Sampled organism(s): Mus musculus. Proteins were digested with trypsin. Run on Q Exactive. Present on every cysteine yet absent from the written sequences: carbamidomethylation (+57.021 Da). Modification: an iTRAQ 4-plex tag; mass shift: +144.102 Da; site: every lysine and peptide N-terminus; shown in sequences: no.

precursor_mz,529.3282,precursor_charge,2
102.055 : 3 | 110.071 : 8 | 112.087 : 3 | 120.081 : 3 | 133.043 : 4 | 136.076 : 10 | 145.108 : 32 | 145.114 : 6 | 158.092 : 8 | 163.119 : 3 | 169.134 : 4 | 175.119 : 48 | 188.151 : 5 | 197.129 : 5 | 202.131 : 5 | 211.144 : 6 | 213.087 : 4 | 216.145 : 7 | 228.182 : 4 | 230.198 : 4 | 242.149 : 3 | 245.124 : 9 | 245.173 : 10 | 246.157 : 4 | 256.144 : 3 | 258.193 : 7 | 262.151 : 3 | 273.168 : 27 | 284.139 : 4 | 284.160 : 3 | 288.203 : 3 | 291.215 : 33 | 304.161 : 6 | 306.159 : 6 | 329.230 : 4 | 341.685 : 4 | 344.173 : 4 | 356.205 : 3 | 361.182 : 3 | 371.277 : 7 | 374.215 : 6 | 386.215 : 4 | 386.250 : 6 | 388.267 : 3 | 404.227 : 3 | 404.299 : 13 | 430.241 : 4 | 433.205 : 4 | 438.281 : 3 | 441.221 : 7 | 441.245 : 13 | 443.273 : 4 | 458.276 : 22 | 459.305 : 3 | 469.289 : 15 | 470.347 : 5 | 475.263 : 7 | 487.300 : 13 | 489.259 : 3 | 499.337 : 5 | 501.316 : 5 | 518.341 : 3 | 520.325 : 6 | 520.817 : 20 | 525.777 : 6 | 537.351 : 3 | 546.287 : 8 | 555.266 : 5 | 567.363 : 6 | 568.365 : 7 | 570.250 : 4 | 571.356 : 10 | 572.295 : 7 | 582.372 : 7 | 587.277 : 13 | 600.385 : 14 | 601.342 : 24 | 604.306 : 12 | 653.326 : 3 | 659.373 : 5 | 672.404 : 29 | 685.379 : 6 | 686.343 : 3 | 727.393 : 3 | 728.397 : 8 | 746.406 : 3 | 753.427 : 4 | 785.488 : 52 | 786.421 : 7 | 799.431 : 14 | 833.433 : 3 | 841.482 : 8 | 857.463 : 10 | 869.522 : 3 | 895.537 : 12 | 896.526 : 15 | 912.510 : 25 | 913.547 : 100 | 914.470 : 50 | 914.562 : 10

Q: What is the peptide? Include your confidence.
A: QLTLPVSR, 99%

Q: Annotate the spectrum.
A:
| m/z | ion |
|---|---|
| 112.087 | Imm-R-NH3 |
| 145.108 | whole tag |
| 158.092 | y1-NH3 |
| 175.119 | y1 |
| 245.124 | y2-NH3 |
| 245.173 | a1 |
| 262.151 | y2 |
| 273.168 | b1 |
| 284.160 | int. PVS |
| 386.250 | b2 |
| 441.245 | y4-NH3 |
| 458.276 | y4 |
| 459.305 | a3 |
| 469.289 | b3-H2O |
| 487.300 | b3 |
| 520.325 | parent-H2O²⁺ |
| 520.817 | parent-NH3²⁺ |
| 571.356 | y5 |
| 582.372 | b4-H2O |
| 600.385 | b4 |
| 672.404 | y6 |
| 785.488 | y7 |